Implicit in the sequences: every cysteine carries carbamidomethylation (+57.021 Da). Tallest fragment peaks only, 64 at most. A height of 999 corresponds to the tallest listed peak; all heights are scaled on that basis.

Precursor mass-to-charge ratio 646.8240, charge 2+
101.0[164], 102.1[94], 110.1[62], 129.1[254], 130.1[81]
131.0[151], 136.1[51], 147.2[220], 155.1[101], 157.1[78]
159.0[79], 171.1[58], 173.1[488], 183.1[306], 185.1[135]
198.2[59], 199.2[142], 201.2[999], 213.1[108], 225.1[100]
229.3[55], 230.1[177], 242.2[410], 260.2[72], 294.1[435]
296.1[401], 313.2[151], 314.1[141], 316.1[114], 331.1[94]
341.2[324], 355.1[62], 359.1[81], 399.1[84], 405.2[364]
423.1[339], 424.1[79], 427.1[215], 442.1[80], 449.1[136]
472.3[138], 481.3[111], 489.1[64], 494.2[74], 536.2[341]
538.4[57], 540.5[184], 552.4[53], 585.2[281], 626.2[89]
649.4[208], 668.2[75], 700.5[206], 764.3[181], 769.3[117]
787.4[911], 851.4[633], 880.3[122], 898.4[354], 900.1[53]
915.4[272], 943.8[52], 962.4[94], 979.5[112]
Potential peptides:
  EALQSDLLEM[Oxidation]K | 99%
Mods: oxidation on M10 | Chemical formula: C54H93N13O21S | Error: +0.4 ppm | Bonds covered: 9 of 10
Annotation:
201.2 → b2
851.4 → y7
173.1 → a2
294.1 → y2
296.1 → b3-H2O
405.2 → y3-H2O
536.2 → y4
423.1 → y3
183.1 → b2-H2O
129.1 → y1-H2O
147.2 → y1
649.4 → y5
764.3 → y6
979.5 → y8
626.2 → b6-H2O
442.1 → b4

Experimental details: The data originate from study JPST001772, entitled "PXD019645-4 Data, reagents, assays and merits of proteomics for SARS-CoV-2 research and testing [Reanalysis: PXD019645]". Digestion was done with trypsin. Instrument: Orbitrap Fusion Lumos. MS2 resolution: low (0.5 m/z tolerance).